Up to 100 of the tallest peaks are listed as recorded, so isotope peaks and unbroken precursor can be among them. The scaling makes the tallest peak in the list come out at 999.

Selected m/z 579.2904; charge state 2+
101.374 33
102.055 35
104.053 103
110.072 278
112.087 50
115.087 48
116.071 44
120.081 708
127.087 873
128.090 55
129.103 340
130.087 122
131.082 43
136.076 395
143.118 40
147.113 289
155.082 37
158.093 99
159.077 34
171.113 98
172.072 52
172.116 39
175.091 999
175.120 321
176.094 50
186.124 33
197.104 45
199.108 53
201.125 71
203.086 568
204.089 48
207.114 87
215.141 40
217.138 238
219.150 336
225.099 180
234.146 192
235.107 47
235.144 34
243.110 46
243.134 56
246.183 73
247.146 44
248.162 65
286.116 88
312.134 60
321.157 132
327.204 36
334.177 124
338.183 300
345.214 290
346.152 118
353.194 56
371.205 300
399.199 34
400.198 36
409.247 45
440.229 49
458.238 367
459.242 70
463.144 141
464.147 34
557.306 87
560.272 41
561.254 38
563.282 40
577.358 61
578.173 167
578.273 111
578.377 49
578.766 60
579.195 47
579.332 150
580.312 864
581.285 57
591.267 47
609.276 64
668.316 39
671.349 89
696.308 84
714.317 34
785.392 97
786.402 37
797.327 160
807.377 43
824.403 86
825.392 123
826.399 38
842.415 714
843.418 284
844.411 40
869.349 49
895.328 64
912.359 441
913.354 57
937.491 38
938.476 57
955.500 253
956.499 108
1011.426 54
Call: AMIGNNVSHSK
Match probability: 99%
Modified residues: none | Formula: C47H80N16O16S | Mass error: +0.3 ppm | Bonds covered: 9 of 10 | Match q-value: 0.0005
Fragment ions:
- immonium M, 104.053
- immonium H, 110.072
- y1-18, 129.103
- y1-17, 130.087
- y1, 147.113
- a2, 175.091
- a2 iso1, 176.094
- b2, 203.086
- b2 iso1, 204.089
- y2, 234.146
- internal-GNN, 286.116
- internal-SHS, 312.134
- y3-18, 353.194
- y3, 371.205
- internal-IGNN, 399.199
- y4-18, 440.229
- y4, 458.238
- y4 iso1, 459.242
- y5, 557.306
- y6, 671.349
- y7, 785.392
- y7 iso1, 786.402
- y8-18, 824.403
- y8-17, 825.392
- y8-17 iso1, 826.399
- y8, 842.415
- y8 iso1, 843.418
- y9-18, 937.491
- y9-17, 938.476
- y9, 955.500
- y9 iso1, 956.499

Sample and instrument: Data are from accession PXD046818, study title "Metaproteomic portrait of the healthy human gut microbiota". Conditions of this sample: organism: human gut metagenome; material: feces; clinical group: healthy. The sample was digested using trypsin. Fragmentation: HCD; instrument: orbitrap.